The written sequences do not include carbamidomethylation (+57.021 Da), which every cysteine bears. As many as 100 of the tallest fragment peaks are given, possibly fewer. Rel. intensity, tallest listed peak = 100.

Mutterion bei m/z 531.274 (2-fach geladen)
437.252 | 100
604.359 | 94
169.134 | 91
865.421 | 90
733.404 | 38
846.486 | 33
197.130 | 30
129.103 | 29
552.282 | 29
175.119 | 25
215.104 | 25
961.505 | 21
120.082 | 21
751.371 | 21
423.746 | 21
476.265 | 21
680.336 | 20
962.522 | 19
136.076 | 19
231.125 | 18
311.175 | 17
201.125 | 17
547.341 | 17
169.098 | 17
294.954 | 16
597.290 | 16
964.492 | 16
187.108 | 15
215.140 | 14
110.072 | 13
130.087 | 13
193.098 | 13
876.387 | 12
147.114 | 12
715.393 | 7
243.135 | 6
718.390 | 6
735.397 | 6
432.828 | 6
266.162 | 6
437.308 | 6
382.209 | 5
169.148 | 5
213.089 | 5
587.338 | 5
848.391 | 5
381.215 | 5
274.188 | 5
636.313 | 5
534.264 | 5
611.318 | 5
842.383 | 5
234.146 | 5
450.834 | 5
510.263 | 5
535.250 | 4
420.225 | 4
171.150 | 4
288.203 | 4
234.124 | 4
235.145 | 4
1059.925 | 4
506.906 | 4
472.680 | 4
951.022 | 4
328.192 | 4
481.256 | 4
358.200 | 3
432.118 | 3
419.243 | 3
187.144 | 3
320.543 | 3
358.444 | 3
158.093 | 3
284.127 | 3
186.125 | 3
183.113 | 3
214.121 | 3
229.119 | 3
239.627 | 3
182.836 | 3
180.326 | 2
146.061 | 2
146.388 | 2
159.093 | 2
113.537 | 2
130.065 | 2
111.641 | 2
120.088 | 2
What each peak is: 175.119 -> y_1 | 274.188 -> y_2 | 437.252 -> y_3 | 552.282 -> y_4 | 680.336 -> y_5 | 751.371 -> y_6 | 865.421 -> y_7 | 964.492 -> y_8 | 197.130 -> b_2 | 311.175 -> b_3 | 382.209 -> b_4 | 510.263 -> b_5 | 158.093 -> y_1-NH3 | 419.243 -> y_3-H2O | 420.225 -> y_3-NH3 | 535.250 -> y_4-NH3 | 848.391 -> y_7-NH3 | 169.134 -> a_2 | 186.125 -> internal-VN-CO | 214.121 -> internal-VN | 136.076 -> imm(Y)
Sequences that fit:
* PVNAQN(deam)YVR | 0.99
Elemental formula: C46H72N14O15; Matched intensity: 42%; Backbone bonds with an ion: 8 of 8; Protein match: Adenylosuccinate synthetase isozyme 2 (ADSS2, P30520); Precursor neutral mass: 1060.533 Da

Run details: organism=Homo sapiens. Method used for fragmentation: HCD.